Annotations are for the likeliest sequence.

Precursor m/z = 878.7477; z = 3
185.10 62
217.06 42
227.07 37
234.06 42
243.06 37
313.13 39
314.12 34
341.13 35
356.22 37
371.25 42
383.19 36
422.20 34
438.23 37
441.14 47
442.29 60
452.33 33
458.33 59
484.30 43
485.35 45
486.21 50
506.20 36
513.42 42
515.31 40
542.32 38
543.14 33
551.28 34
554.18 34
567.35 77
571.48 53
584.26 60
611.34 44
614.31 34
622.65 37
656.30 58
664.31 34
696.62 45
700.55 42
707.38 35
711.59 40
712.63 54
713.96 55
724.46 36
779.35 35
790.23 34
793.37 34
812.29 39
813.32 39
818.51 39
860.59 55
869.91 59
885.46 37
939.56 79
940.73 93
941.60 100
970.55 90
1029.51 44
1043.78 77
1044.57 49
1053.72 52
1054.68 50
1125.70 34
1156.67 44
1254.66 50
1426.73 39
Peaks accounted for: y17^2+ at 941.60, y5 at 567.35, b5 at 656.30, y7 at 793.37
Hits:
  EHNFQPGDNVEVC(+57.02)EGELINLQGK(+8.01)	0.40
  SGPVDEALAEELEAPRPEEEGSGHK picked at isotope +1	0.10
  something unlisted	0.50
More than one peptide fits the precursor and some of the fragments.
Neutral mass: 2633.221 Da

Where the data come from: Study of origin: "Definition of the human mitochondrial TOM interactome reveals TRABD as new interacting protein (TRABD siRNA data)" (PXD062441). The biological material was derived from Homo sapiens. Sample conditions: strain: HEK293 Flp-In T-REx; material: whole cell lysate; medium: SILAC DMEM high glucose with 10% dialyzed FBS; time: 72 h after siRNA transfection; silac mix: TRABD siRNA versus non-targeting siRNA. Peptides were produced with trypsin as the protease. Instrument: Orbitrap Ascend, HCD. Fragment m/z values are accurate only to about 0.5.